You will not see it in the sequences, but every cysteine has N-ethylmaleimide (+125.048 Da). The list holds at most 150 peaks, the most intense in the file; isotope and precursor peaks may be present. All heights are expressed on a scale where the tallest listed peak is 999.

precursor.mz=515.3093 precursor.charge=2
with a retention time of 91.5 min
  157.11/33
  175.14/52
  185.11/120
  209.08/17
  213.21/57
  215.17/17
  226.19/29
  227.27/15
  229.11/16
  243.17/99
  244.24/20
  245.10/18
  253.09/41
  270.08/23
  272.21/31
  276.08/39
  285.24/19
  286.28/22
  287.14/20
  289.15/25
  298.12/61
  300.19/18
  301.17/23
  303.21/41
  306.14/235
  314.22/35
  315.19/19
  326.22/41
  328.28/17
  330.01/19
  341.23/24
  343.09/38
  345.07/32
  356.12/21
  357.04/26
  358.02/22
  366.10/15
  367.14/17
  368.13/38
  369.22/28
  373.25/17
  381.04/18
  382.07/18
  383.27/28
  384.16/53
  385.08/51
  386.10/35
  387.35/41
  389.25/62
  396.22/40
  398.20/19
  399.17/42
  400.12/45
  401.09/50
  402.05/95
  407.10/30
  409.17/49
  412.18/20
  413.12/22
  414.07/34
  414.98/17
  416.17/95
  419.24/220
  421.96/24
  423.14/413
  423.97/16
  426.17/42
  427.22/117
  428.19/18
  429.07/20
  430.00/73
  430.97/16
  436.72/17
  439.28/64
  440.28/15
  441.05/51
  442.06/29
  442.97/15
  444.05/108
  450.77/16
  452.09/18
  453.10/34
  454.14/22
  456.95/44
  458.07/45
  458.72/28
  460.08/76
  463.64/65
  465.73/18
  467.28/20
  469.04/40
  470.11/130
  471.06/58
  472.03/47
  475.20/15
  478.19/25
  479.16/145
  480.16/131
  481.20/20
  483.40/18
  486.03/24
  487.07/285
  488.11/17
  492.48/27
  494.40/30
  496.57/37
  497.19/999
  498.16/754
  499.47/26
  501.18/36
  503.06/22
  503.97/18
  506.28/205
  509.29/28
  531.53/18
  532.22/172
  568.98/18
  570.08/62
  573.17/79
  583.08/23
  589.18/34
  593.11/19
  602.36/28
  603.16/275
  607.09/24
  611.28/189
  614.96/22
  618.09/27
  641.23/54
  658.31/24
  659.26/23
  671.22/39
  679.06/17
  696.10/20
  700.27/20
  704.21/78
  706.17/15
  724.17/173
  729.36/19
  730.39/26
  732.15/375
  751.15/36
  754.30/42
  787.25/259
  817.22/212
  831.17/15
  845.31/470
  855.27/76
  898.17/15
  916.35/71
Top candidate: LAIEALLMR (firm)
Modified residues: none; Formula: C46H84N12O12S; Precursor error: -1.2 ppm; Explained intensity: 34%; Backbone bonds with an ion: 8 of 8; Observed mass: 1028.604 Da
Ion assignments: 175.14 [y1 +R], 306.14 [y2 +M], 419.24 [y3 +L], 532.22 [y4 +L], 603.16 [y5 +A], 732.15 [y6 +E], 845.31 [y7 +I], 423.14 [y7++], 916.35 [y8 +A], 185.11 [b2 +LA], 298.12 [b3 +I], 427.22 [b4 +E], 611.28 [b6 +AL], 724.17 [b7 +L], 402.05 [y3-NH3], 409.17 [b4-H2O], 270.08 [a3], 470.11 [a5], 506.28 [prec-H2O++], 428.19 [b4 13C]

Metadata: The protease here was trypsin. Peptides were fragmented with CID and the spectra were recorded on Orbitrap Fusion Lumos. Fragments were measured at unit resolution, so match them within 0.5 m/z.